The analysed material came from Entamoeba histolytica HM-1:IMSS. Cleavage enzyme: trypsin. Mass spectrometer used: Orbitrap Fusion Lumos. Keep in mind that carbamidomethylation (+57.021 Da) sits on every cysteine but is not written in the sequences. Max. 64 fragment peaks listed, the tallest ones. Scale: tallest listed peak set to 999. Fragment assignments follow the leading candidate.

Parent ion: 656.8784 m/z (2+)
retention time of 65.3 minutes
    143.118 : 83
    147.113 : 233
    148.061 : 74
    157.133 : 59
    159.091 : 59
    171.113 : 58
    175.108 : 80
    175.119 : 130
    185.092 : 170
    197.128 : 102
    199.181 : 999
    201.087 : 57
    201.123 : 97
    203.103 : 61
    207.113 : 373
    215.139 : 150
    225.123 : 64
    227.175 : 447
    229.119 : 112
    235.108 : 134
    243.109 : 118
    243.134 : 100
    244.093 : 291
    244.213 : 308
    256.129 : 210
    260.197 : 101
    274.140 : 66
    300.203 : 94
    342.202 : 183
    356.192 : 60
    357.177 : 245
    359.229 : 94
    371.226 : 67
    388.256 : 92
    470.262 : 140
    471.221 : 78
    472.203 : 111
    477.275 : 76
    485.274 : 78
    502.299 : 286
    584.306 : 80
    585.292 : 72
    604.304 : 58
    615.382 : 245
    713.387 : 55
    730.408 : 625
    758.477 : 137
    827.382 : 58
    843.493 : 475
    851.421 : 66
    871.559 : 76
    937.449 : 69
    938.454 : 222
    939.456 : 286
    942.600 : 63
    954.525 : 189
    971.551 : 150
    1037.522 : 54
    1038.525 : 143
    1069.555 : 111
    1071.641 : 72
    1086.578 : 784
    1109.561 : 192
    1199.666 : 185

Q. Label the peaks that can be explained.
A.
ion	m/z
y1	147.113
y2	260.197
y3	388.256
y4	502.299
y5	615.382
y6	730.408
y7	843.493
y8	971.551
y9	1086.578
y10	1199.666
b2	227.175
b3	342.202
b4	470.262
y3-NH3	371.226
y4-NH3	485.274
y6-NH3	713.387
y8-NH3	954.525
y8-H2O²⁺	477.275
y9-NH3	1069.555
a2	199.181
int LD-CO	201.123
int LD	229.119
int NQ	243.109
int DQ	244.093
int INQ	356.192
int LDQ	357.177
int DINQ	471.221
int DQID	472.203

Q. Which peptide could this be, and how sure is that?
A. ILDQIDINQLK [almost certain]